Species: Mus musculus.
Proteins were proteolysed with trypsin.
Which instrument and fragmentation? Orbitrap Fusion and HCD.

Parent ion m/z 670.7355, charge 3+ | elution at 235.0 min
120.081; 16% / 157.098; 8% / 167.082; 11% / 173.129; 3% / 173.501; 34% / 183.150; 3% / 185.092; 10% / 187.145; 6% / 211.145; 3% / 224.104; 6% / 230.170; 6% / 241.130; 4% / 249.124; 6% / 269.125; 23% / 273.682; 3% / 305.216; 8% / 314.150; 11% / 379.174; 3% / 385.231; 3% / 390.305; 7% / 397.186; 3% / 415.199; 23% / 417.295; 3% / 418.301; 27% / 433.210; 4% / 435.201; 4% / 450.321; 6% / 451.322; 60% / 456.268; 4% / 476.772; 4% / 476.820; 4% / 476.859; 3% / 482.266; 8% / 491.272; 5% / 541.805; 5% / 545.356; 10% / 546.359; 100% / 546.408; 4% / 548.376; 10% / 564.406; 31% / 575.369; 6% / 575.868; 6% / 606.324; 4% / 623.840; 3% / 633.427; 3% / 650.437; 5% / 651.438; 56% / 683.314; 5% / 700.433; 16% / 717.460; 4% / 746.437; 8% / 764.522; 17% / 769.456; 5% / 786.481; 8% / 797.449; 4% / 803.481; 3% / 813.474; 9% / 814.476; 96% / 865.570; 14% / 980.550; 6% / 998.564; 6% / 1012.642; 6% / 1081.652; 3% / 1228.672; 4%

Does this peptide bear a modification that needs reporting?
Yes. To report: a TMTpro tag on the N-terminus and a TMTpro tag on K13.

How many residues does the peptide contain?
Residues: 13.

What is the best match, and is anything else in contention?
[TMTpro]-IQPGNPSFTLSLK[TMTpro] (0.99)

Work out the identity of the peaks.
y1 +K[TMTpro] 451.32, y2 +L 564.41, y3 +S 651.44, y4 +L 764.52, y5 +T 865.57, y6 +F 1012.64, b1 +[TMTpro]-I 418.30, b2 +Q 546.36, b4 +PG 700.43, b5 +N 814.48, b7 +PS 998.56, y3-H2O 633.43, y7-H2O 1081.65, b5-NH3 797.45, b7-H2O 980.55, b9-H2O 1228.67, a1 390.31, a5 786.48, int(PS-CO) 157.10, int(PS-H2O) 167.08, int(PS) 185.09, int(FT) 249.12, int(PGN) 269.13, int(QPGN) 397.19, int(PSFT) 433.21, imm(F) 120.08, tag ion 305.22

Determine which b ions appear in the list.
b1, b2, b4, b5 and b7.

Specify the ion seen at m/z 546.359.
The ion b2 gives the peak at m/z 546.359; it corresponds to the first 2 residues (IQ), charge 1+.

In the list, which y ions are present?
y1, y2, y3, y4, y5 and y6.

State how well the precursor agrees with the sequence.
From the calculated m/z, 670.7342, an error of +2.0 ppm follows.